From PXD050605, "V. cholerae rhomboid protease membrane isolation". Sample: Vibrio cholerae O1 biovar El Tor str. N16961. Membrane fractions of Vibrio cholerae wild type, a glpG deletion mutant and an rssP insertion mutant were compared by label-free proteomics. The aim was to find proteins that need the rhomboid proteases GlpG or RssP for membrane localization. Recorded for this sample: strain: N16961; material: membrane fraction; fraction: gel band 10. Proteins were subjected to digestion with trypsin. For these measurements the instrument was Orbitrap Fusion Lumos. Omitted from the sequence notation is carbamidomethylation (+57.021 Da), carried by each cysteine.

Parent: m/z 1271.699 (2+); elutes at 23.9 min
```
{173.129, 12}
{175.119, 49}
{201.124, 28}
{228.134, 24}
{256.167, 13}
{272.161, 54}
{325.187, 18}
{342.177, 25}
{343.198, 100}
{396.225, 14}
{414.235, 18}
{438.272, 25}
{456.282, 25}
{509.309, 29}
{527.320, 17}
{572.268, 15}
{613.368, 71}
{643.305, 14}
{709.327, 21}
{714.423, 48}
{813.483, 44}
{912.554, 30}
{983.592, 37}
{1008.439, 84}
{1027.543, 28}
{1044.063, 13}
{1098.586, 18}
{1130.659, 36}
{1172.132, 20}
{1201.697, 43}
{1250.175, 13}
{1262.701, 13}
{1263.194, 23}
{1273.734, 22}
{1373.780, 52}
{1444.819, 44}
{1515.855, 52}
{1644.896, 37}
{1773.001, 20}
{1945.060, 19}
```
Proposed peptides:
#1 TVAAIAAGDKEAATAAFAVVTPILDR, 0.99
Mods: none | Molecular formula: C113H188N30O36 | Calculated monoisotopic mass: 2541.3803 Da | Protein match: Small ribosomal subunit protein bS20 (rpsT, O34239)
Identified fragments: 175.119: y1 | 613.368: y5 | 714.423: y6 | 813.483: y7 | 912.554: y8 | 983.592: y9 | 1130.659: y10 | 1201.697: y11 | 1373.780: y13 | 1444.819: y14 | 1515.855: y15 | 1644.896: y16 | 1773.001: y17 | 1945.060: y19 | 1044.063: y21++ | 201.124: b2 | 272.161: b3 | 343.198: b4 | 456.282: b5 | 527.320: b6 | 1027.543: b11 | 1098.586: b12 | 325.187: b4-H2O | 438.272: b5-H2O | 509.309: b6-H2O | 173.129: a2 | 1262.701: prec-H2O++ | 1263.194: prec-NH3++ | 256.167: internal AAI